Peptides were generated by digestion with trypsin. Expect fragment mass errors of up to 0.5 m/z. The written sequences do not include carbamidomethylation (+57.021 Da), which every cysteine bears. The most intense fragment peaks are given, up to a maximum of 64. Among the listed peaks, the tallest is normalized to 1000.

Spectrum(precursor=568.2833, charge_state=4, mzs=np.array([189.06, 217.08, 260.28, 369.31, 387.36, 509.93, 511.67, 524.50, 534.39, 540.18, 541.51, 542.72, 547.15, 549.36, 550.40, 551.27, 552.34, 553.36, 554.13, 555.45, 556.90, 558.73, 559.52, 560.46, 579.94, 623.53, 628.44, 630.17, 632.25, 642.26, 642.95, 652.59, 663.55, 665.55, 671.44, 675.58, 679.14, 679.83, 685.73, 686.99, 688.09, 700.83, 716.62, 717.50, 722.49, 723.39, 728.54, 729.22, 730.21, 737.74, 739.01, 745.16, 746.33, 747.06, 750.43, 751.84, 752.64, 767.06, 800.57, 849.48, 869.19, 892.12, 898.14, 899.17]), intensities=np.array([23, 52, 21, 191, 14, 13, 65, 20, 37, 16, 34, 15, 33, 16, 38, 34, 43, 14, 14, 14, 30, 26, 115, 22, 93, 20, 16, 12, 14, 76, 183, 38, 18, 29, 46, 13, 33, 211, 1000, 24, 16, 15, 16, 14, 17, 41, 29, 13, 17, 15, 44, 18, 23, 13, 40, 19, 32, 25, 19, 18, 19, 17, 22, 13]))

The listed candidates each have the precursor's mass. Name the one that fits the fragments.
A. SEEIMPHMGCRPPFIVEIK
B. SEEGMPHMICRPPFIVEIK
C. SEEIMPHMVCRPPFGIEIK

B. Matched b and y ions per candidate: 13 for A, 18 for B and 10 for C.

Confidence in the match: 0.99
Annotated peaks: 260.28 -> y2, 579.94 -> y14+++, 685.73 -> y17+++, 217.08 -> b2, 189.06 -> a2, 679.83 -> y17-NH3+++ or y17-H2O+++